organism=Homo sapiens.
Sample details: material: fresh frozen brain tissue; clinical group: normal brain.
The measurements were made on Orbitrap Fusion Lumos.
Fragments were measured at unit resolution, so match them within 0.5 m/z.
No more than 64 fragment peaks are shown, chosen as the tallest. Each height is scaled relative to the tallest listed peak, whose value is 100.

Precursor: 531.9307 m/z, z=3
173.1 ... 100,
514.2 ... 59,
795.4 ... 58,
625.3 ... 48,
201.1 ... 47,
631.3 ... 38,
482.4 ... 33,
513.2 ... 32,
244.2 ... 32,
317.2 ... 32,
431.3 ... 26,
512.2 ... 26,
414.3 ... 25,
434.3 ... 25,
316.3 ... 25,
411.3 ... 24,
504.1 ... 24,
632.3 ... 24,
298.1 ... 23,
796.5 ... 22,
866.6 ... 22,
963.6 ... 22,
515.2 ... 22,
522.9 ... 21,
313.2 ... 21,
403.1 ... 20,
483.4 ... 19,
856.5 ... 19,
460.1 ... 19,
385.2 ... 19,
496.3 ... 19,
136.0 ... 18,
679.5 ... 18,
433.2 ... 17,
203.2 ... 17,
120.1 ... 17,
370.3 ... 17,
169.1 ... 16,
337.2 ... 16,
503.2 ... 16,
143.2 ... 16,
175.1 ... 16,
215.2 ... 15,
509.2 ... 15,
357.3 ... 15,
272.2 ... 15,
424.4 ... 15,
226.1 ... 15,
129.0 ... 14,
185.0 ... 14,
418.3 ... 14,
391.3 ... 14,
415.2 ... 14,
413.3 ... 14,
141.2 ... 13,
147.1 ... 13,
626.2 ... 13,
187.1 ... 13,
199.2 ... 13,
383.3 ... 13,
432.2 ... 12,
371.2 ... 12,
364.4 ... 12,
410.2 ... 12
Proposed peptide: SLDSLDPAGLLTS(+79.97)PK (confidence 95%)
Formula: C66H113N16O27P | Theoretical neutral mass: 1592.7699 Da | Precursor error: +0.3 ppm | Matched intensity: 47% | Bond coverage: 12 of 14 | Source protein: Disks large-associated protein 1 (DLGAP1, O14490) | Precursor neutral mass: 1592.770 Da
Peak annotations: 147.1 (y1) | 244.2 (y2) | 411.3 (y3) | 512.2 (y4) | 625.3 (y5) | 795.4 (y7) | 866.6 (y8) | 963.6 (y9) | 482.4 (y9^2) | 201.1 (b2) | 316.3 (b3) | 403.1 (b4) | 631.3 (b6) | 856.5 (b9) | 226.1 (y2-18) | 313.2 (y3-98) | 414.3 (y4-98) | 298.1 (b3-18) | 385.2 (b4-18) | 391.3 (b8-18^2) | 173.1 (a2) | 626.2 (y5 M+1) | 796.5 (y7 M+1)